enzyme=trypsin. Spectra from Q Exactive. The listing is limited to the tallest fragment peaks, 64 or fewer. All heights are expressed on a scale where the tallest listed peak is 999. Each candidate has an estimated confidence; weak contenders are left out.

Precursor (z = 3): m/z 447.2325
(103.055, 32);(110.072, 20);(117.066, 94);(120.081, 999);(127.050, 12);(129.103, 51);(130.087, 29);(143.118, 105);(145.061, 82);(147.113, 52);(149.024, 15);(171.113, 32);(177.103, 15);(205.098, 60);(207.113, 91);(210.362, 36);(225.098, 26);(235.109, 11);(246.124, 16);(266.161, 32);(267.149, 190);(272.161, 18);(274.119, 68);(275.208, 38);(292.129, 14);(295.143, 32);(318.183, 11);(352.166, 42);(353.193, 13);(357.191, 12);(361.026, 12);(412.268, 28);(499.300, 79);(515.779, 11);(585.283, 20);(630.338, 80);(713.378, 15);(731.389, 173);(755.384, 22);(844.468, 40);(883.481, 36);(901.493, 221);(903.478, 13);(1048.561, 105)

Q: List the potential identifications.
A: GSFFGLTMSHKK (99%)

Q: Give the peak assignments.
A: immonium H at 110.072; a2 at 117.066; immonium F at 120.081; b2-18 at 127.050; y1-18 at 129.103; y1-17 at 130.087; int. GL-28 at 143.118; b2 at 145.061; y1 at 147.113; int. GL at 171.113; int. FG-28 at 177.103; int. FG at 205.098; int. SF-28 at 207.113; int. SH at 225.098; int. SF at 235.109; int. HK at 266.161; int. FF-28 at 267.149; int. GLT at 272.161; b3-18 at 274.119; y2 at 275.208; b3 at 292.129; int. FF at 295.143; int. FGL at 318.183; int. FFG at 352.166; int. SHK at 353.193; y6-18^2+ at 357.191; y3 at 412.268; y4 at 499.300; y9-18^2+ at 515.779; y5 at 630.338; y6-18 at 713.378; y6 at 731.389; y7 at 844.468; y8-18 at 883.481; y8 at 901.493; y9 at 1048.561

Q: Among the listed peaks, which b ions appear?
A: b2 and b3.

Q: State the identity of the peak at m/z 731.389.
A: Identity of m/z 731.389: y6 - the last 6 residues (TMSHKK), charge 1+.

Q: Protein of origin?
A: Gluconokinase (gntK, P12011), residues 363 to 374.

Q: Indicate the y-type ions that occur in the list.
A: y1, y2, y3, y4, y5, y6, y7, y8 and y9.